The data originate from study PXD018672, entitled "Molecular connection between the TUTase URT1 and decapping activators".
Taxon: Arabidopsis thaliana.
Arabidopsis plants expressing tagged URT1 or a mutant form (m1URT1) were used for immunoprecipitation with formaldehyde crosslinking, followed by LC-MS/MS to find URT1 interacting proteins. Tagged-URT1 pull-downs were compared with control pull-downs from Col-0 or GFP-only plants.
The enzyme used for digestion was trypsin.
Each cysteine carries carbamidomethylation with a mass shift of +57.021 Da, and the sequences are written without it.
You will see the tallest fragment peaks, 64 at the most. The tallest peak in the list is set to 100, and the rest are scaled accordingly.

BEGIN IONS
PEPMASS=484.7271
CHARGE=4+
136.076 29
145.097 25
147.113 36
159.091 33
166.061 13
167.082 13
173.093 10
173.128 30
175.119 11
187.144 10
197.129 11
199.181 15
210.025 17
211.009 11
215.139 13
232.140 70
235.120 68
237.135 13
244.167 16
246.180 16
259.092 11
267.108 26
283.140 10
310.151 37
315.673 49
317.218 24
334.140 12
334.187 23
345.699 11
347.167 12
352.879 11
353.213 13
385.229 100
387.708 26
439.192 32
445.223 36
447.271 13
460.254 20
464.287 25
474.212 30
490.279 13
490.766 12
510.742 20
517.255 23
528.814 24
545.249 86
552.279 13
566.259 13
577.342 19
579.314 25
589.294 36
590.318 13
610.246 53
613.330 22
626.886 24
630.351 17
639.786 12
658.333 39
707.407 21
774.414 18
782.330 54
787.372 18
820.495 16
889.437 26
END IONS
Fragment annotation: 175.12 = y1+ +R | 232.14 = y2+ +G | 347.17 = y3+ +D | 460.25 = y4+ +L | 589.29 = y5+ +E | 774.41 = y7+ +GK | 387.71 = y7++ | 889.44 = y8+ +N(deam) | 445.22 = y8++ | 510.74 = y9++ +M | 639.79 = y11++ +EE | 474.21 = b4+ | 545.25 = b5+ +A | 658.33 = b6+ +I | 787.37 = b7+ +E | 566.26 = y10-H2O++ | 517.26 = a5+
Peptide matches:
1. AMRDAIEEMN(deam)GKELDGR, probability 99%
Molecular formula: C77H130N24O30S2
Calculated monoisotopic mass: 1934.8826 Da
Mass error: -1.7 ppm
Share of listed intensity explained: 31%
Observed mass: 1934.879 Da
Residues the ladder does not order: A1-D4, G11-K12